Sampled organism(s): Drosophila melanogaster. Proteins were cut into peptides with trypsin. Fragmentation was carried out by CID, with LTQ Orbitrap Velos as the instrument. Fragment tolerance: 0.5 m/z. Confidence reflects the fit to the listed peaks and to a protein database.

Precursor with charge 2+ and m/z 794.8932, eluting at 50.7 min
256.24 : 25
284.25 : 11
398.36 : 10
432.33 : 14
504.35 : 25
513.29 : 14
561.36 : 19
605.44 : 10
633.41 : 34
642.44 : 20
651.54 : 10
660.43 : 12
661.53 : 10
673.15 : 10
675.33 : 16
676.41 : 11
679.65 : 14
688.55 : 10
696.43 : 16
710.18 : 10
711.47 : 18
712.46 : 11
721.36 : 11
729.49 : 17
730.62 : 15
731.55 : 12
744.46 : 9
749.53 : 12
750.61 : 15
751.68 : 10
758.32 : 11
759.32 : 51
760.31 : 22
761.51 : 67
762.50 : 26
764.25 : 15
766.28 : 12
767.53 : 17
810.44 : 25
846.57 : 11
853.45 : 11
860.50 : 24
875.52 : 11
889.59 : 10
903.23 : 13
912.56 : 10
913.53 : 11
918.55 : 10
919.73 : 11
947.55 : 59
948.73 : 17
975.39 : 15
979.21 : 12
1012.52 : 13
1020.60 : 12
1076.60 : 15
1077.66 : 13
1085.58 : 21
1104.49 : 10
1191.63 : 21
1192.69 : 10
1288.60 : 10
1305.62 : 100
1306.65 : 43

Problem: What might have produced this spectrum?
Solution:
1. [+57.0215]-IINDESVQESLER 0.85
2. something unlisted 0.15

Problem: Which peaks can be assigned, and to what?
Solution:
- a2, 256.24
- b2, 284.25
- b3, 398.36
- y4, 504.35
- b4, 513.29
- y5, 633.41
- b5, 642.44
- b6-18, 711.47
- b6-18 13C, 712.46
- b6, 729.49
- y6-17, 744.46
- y6, 761.51
- y6 13C, 762.50
- b7-18, 810.44
- y7, 860.50
- y8, 947.55
- y8 13C, 948.73
- y9, 1076.60
- y9 13C, 1077.66
- b9, 1085.58
- y10, 1191.63
- y10 13C, 1192.69
- y11-17, 1288.60
- y11, 1305.62
- y11 13C, 1306.65

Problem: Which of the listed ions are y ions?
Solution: y4, y5, y6, y7, y8, y9, y10 and y11.

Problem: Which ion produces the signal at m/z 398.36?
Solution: The signal at m/z 398.36 corresponds to b3, namely the first 3 residues (IIN), charge 1+.

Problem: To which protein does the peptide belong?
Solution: Glutamate dehydrogenase, mitochondrial (Gdh, P54385), residues 469 to 481.